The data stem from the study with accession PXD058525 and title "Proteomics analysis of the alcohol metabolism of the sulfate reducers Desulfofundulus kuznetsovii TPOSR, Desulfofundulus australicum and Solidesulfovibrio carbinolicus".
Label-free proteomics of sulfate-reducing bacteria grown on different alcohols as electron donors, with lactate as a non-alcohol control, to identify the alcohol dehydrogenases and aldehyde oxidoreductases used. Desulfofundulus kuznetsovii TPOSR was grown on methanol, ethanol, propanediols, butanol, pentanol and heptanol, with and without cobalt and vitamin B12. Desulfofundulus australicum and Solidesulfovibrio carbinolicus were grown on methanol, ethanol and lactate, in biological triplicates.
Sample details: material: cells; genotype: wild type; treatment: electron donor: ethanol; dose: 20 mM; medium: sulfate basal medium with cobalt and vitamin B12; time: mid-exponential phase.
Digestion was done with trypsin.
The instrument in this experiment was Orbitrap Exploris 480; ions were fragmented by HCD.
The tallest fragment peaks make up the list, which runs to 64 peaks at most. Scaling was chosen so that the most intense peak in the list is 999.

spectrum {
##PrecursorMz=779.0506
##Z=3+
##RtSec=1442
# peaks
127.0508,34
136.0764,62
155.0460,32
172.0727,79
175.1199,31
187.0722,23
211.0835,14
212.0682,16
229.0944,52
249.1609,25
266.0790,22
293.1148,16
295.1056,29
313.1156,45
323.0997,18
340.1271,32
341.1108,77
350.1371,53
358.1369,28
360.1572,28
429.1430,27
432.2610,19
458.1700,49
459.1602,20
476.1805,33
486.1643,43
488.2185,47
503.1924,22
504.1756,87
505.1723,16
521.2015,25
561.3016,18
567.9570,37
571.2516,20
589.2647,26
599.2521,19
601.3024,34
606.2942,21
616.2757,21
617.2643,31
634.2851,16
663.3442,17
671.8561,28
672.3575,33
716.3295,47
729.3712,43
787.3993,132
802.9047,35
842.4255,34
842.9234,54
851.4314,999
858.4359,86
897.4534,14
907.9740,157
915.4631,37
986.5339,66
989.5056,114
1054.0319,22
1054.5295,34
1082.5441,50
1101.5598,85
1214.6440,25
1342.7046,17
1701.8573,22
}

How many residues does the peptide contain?
20 residues.

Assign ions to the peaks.
y1 +R	175.1199
y3 +KE	432.2610
y4 +E	561.3016
y6 +PE	787.3993
y7 +A	858.4359
y8 +K	986.5339
y9 +D	1101.5598
y10 +I	1214.6440
y11 +Q	1342.7046
y11^2+	671.8561
y12^2+ +D	729.3712
y13^2+ +F	802.9047
y14 +P	1701.8573
y14^2+	851.4314
y15^2+ +I	907.9740
y16^2+ +Y	989.5056
y17^2+ +E	1054.0319
y18^2+ +G	1082.5441
b2 +GN	172.0727
b3 +G	229.0944
b4 +E	358.1369
b5 +Y	521.2015
b6 +I	634.2851
y11-NH3^2+	663.3442
y14-H2O^2+	842.4255
y14-NH3^2+	842.9234
b2-NH3	155.0460
b3-H2O	211.0835
b3-NH3	212.0682
b4-H2O	340.1271
b4-NH3	341.1108
b5-H2O	503.1924
b5-NH3	504.1756
b6-H2O	616.2757
b6-NH3	617.2643
a6	606.2942
int GE	187.0722
int EY	293.1148
int GEY	350.1371
int PFD	360.1572
int PFDQ	488.2185
int PFDQI	601.3024
int PFDQID	716.3295
imm(Y)	136.0764
y11^2+ isotope	672.3575
y17^2+ isotope	1054.5295

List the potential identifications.
GNGEYIPFDQIDKAPEEKER, probability 99%

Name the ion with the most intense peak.
The peak at m/z 851.4314 is y14^2+: the last 14 residues (PFDQIDKAPEEKER), charge 2+.

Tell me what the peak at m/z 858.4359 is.
m/z 858.4359 is y7: the last 7 residues (APEEKER), charge 1+.

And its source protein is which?
Elongation factor Tu (tuf, A0A4P6HN18, Solidesulfovibrio carbinolicus), residues 40 to 59.

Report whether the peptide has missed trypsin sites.
2, located after K13 and K18.